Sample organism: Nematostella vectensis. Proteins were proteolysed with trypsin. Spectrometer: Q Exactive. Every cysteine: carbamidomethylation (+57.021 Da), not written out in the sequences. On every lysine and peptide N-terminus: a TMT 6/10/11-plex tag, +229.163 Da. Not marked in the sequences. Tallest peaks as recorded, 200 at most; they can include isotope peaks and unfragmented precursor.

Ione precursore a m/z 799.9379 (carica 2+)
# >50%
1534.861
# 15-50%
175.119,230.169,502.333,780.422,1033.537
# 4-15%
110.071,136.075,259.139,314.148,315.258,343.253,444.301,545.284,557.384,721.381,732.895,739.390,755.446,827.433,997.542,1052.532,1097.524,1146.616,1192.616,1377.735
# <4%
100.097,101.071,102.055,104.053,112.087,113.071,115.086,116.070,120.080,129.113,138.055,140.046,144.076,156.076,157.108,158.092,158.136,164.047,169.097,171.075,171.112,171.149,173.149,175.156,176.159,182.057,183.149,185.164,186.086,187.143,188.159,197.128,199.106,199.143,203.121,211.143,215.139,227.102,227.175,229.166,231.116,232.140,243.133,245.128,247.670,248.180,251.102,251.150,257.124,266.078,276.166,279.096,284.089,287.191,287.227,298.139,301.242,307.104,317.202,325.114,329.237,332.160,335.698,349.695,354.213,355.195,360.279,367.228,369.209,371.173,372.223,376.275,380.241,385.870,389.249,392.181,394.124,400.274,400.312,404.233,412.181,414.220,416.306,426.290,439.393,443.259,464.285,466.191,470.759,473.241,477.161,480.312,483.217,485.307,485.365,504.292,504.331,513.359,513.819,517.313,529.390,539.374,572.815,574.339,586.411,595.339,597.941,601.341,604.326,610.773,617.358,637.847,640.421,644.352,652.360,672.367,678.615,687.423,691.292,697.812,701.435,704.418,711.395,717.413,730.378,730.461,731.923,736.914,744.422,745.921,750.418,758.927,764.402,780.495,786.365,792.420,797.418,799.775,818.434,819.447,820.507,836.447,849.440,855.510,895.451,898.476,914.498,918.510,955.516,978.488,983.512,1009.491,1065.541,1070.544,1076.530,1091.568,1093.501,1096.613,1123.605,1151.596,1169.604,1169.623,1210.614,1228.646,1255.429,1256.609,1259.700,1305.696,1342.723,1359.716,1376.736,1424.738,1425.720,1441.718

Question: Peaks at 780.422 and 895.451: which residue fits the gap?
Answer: The gap equals 115.029 and corresponds to aspartate (D), which has a residue mass of 115.027.

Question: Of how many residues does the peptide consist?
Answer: Peptide length = 11 residues.

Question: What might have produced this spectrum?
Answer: ITLM[Oxidation]DYDLLTR, 0.99

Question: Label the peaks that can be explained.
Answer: 175.119 y1+, 276.166 y2+, 389.249 y3+, 502.333 y4+, 617.358 y5+, 780.422 y6+, 895.451 y7+, 1256.609 y10+, 343.253 b1+, 444.301 b2+, 557.384 b3+, 704.418 b4+, 819.447 b5+, 1097.524 b7+, 1210.614 b8+, 1424.738 b10+, 157.108 y1-H2O+, 158.092 y1-NH3+, 259.139 y2-NH3+, 372.223 y3-NH3+, 485.307 y4-NH3+, 978.488 y8-CH4SO+, 1091.568 y9-CH4SO+, 426.290 b2-H2O+, 539.374 b3-H2O+, 640.421 b4-CH4SO+, 755.446 b5-CH4SO+, 918.510 b6-CH4SO+, 1033.537 b7-CH4SO+, 1146.616 b8-CH4SO+, 1192.616 b8-H2O+, 1259.700 b9-CH4SO+, 1305.696 b9-H2O+, 315.258 a1+, 416.306 a2+, 529.390 a3+, 392.181 internal YDL, 394.124 internal DYD, 104.053 immonium M, 112.087 immonium R-NH3, 129.113 immonium R, 136.075 immonium Y, 230.169 whole tag